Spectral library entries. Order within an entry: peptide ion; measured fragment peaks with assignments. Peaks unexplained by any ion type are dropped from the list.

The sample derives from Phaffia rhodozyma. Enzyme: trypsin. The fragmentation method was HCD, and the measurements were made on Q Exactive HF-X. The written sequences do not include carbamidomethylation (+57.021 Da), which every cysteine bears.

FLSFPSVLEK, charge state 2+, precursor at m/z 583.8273
120.081 Th, 999 <F immonium>; 129.102 Th, 56 <y1-H2O>; 130.086 Th, 29 <y1-NH3>; 147.113 Th, 68 <y1>; 157.097 Th, 22 <PS-CO internal>; 173.129 Th, 23 <LS-CO internal>
185.092 Th, 54 <PS internal>; 201.123 Th, 49 <LS internal>; 207.113 Th, 60 <SF-CO internal>; 215.139 Th, 23 <LE-CO internal>; 217.097 Th, 14 <SF-H2O internal>; 233.165 Th, 999 <a2>
235.107 Th, 32 <SF internal>; 243.134 Th, 16 <LE internal>; 258.145 Th, 32 <y2-H2O>; 261.160 Th, 337 <b2>; 266.150 Th, 76 <PSV-H2O internal>; 276.155 Th, 42 <y2>
284.160 Th, 93 <PSV internal>; 314.150 Th, 16 <SFP-H2O internal>; 330.181 Th, 161 <b3-H2O>; 332.161 Th, 16 <SFP internal>; 336.700 Th, 62 <y6 2+>; 342.203 Th, 58 <VLE internal>
348.191 Th, 93 <b3>; 371.229 Th, 14 <y3-H2O>; 389.239 Th, 153 <y3>; 397.244 Th, 69 <PSVL internal>; 477.248 Th, 15 <b4-H2O>; 488.307 Th, 46 <y4>
526.287 Th, 87 <PSVLE internal>; 575.340 Th, 37 <y5>; 654.383 Th, 29 <y6-H2O>; 672.392 Th, 664 <y6>; 819.460 Th, 127 <y7>; 888.481 Th, 24 <y8-H2O>
906.493 Th, 660 <y8>; 1019.576 Th, 48 <y9>
Reliability: 0.99

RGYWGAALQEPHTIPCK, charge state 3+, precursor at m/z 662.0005
110.071 Th, 98 <H immonium>; 129.102 Th, 297 <y1-H2O>; 130.086 Th, 160 <y1-NH3>; 136.076 Th, 124 <Y immonium>; 147.113 Th, 319 <y1>; 187.144 Th, 161 <TI-CO internal>
207.123 Th, 86 <PH-CO internal>; 215.139 Th, 125 <TI internal>; 230.097 Th, 76 <PC-CO internal>; 230.113 Th, 79 <QE-CO internal>; 235.119 Th, 329 <PH internal>; 242.150 Th, 122 <LQ internal>
258.091 Th, 220 <PC internal>; 258.107 Th, 76 <QE internal>; 307.143 Th, 200 <y2>; 378.196 Th, 233 <y6 2+>; 381.688 Th, 166 <b7 2+>; 404.195 Th, 999 <y3>
417.717 Th, 140 <y7-H2O 2+>; 426.722 Th, 332 <y7 2+>; 438.229 Th, 99 <b8 2+>; 449.250 Th, 119 <PHTI internal>; 482.239 Th, 72 <y8-H2O 2+>; 517.278 Th, 137 <y4>
566.778 Th, 75 <b10 2+>; 618.325 Th, 136 <y5>; 620.293 Th, 159 <b5>; 655.991 Th, 79 <parent-H2O 3+>; 656.326 Th, 146 <parent-NH3 3+>; 683.835 Th, 264 <b12 2+>
691.328 Th, 323 <b6>; 725.354 Th, 308 <b13-H2O 2+>; 734.361 Th, 365 <b13 2+>; 755.385 Th, 136 <y6>; 762.367 Th, 826 <b7>; 781.897 Th, 248 <b14-H2O 2+>
790.897 Th, 102 <b14 2+>; 847.454 Th, 160 <a8>; 852.437 Th, 403 <y7>; 875.450 Th, 400 <b8>; 975.511 Th, 70 <a9>; 981.485 Th, 112 <y8>
1003.509 Th, 185 <b9>; 1104.556 Th, 170 <a10>; 1132.553 Th, 461 <b10>
Reliability: 0.99

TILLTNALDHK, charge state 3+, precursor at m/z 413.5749
110.072 Th, 86 <H immonium>; 129.102 Th, 116 <y1-H2O>; 130.086 Th, 39 <y1-NH3>; 147.113 Th, 70 <y1>; 187.144 Th, 999 <a2>; 215.139 Th, 185 <b2>
266.161 Th, 59 <y2-H2O>; 284.171 Th, 201 <y2>; 328.222 Th, 46 <b3>; 399.199 Th, 61 <y3>; 399.708 Th, 67 <y7 2+>; 456.250 Th, 41 <y8 2+>
512.281 Th, 54 <y4>; 583.319 Th, 73 <y5>; 697.363 Th, 90 <y6>; 780.398 Th, 50 <y7-H2O>; 781.385 Th, 35 <y7-NH3>; 798.410 Th, 265 <y7>
911.489 Th, 50 <y8>
Reliability: 0.99

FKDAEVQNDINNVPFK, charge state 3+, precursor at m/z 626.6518
120.081 Th, 212 <F immonium>; 129.102 Th, 322 <y1-H2O>; 130.086 Th, 63 <y1-NH3>; 147.113 Th, 179 <y1>; 276.170 Th, 124 <b2>; 294.181 Th, 154 <y2>
316.113 Th, 117 <DAE internal>; 328.161 Th, 73 <NNV internal>; 342.178 Th, 39 <VQN internal>; 343.161 Th, 82 <NDI internal>; 358.135 Th, 57 <QND internal>; 373.224 Th, 49 <y3-H2O>
391.200 Th, 62 <b3>; 391.233 Th, 999 <y3>; 415.182 Th, 52 <DAEV internal>; 444.209 Th, 46 <KDAE internal>; 457.204 Th, 59 <VQND internal>; 490.302 Th, 127 <y4>
591.278 Th, 243 <b5>; 604.346 Th, 96 <y5>; 690.345 Th, 228 <b6>; 701.361 Th, 47 <y6-NH3>; 718.388 Th, 444 <y6>; 818.405 Th, 77 <b7>
831.473 Th, 142 <y7>; 946.498 Th, 98 <y8>; 1030.450 Th, 38 <b9-NH3>; 1043.511 Th, 41 <y9-NH3>; 1047.474 Th, 134 <b9>; 1060.542 Th, 139 <y9>
Reliability: 0.99